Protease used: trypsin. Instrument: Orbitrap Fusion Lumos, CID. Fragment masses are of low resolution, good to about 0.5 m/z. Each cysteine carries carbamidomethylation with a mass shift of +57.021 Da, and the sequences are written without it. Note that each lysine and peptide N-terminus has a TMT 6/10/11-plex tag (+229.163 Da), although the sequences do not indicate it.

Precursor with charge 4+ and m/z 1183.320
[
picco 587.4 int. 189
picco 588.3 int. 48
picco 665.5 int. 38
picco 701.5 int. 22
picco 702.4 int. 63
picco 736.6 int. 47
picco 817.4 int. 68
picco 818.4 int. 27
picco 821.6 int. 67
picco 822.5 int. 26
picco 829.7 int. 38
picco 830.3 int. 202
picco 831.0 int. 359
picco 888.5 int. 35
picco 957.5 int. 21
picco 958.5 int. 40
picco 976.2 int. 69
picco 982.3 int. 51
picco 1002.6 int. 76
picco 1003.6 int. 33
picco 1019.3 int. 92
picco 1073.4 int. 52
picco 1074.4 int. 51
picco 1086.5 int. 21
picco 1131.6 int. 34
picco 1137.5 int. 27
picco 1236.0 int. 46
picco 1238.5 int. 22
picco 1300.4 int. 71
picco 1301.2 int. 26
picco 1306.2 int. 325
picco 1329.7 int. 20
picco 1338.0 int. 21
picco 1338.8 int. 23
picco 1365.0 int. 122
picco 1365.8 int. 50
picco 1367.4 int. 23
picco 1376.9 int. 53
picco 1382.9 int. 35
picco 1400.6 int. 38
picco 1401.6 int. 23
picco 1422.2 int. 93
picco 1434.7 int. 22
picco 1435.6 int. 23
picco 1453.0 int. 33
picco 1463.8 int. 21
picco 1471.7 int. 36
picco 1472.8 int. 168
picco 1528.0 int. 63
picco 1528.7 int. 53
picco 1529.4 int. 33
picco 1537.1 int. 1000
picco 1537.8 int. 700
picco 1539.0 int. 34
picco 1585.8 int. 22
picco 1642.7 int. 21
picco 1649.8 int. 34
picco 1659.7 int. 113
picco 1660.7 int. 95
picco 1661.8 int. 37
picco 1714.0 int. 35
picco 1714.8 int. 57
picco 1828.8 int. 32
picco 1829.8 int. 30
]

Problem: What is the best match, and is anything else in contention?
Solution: IEELDQENEAALENGIKNEENTEPGAESSENADDPNK
Certainty: 99%
Could also be: nothing close

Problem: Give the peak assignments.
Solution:
587.4: y3
702.4: y4
817.4: y5
888.5: y6
1434.7: y11
1659.7: y14
830.3: y14²⁺
957.5: b6
1086.5: b7
1329.7: b9
1400.6: b10
1642.7: y14-NH3
588.3: y3 iso1
818.4: y5 iso1
1401.6: b10 iso1
1435.6: y11 iso1
1660.7: y14 iso1